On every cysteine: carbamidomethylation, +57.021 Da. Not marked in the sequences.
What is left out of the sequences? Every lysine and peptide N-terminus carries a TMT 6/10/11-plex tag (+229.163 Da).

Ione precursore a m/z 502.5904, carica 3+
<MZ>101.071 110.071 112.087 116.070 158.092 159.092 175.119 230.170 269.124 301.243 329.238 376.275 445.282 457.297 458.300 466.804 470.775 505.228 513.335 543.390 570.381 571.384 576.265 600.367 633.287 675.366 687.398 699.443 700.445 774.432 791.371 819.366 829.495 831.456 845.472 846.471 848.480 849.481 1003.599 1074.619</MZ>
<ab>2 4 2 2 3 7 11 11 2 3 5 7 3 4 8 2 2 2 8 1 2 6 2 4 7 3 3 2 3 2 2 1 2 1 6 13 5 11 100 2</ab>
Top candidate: DCAGWSSHK - 99%
Calculated monoisotopic mass: 1504.7498 Da
Matched intensity: 22%
Bond coverage: 7 of 8
Taxon: Homo sapiens
What each peak is: 110.07 immonium H; 159.09 immonium W; 230.17 cleaved tag; 376.28 y1; 505.23 b2; 513.34 y2; 576.27 b3; 600.37 y3; 633.29 b4; 687.40 y4; 791.37 a5; 819.37 b5

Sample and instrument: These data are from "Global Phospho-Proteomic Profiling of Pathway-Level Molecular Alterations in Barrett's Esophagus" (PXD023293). The analysed material came from Homo sapiens. Peptides were produced with trypsin as the protease. Tandem mass spectra were obtained on Q Exactive HF-X. Where isotope peaks gave a fragment's charge, it was converted to its singly charged m/z.